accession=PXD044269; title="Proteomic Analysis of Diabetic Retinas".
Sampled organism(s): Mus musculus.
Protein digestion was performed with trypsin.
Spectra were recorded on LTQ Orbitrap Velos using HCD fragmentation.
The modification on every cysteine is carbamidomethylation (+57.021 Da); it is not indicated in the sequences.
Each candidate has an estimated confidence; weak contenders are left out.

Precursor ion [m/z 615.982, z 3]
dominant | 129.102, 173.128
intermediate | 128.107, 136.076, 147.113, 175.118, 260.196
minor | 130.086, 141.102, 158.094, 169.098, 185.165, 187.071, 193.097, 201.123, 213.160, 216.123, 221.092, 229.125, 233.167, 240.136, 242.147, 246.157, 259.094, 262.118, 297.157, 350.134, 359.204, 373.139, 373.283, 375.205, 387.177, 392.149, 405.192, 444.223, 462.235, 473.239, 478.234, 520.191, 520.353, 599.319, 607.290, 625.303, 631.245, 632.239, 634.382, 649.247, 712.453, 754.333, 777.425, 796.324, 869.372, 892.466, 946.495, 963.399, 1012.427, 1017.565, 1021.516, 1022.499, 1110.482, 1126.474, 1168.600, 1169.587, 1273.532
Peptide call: no reliable match